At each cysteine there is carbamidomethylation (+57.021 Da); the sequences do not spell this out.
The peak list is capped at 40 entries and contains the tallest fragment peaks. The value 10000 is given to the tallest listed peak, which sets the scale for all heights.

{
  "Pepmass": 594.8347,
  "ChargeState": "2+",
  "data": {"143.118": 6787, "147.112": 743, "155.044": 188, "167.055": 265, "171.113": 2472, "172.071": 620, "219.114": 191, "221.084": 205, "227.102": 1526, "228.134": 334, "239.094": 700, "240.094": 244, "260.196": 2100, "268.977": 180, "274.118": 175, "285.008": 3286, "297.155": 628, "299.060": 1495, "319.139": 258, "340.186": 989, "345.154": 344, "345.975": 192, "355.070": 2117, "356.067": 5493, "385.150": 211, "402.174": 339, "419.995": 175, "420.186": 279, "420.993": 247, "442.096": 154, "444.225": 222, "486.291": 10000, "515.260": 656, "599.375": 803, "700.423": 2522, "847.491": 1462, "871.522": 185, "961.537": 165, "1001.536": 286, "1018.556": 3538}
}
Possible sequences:
  AVGNFTIPEIK [0.99]
Chemical formula: C55H89N13O16 | Theoretical neutral mass: 1187.6550 Da | Error: -0.1 ppm | Share of listed intensity explained: 66% | Cleavages seen: 8 of 10 | Species: Caenorhabditis elegans | Residues whose order the peaks leave open: A1-V2, P8-E9
Peak annotations:
| m/z | ion |
|---|---|
| 143.118 | a2 |
| 147.112 | y1 |
| 171.113 | b2 |
| 172.071 | int GN |
| 227.102 | int PE |
| 228.134 | b3 |
| 260.196 | y2 |
| 319.139 | int GNF |
| 340.186 | int IPE |
| 420.186 | int GNFT |
| 486.291 | y4 |
| 599.375 | y5 |
| 700.423 | y6 |
| 847.491 | y7 |
| 961.537 | y8 |
| 1001.536 | y9-NH3 |
| 1018.556 | y9 |

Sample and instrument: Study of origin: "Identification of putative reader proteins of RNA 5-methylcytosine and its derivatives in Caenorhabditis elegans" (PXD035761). The sample was obtained from Caenorhabditis elegans. Experimental condition: material: whole worm lysate, RNA bait pulldown; time: gravid adult; medium: NGM plates with E. coli HB101. Cleavage enzyme: trypsin. Run on Q Exactive. Fragment peaks have been charge-reduced to 1+ wherever their charge could be determined.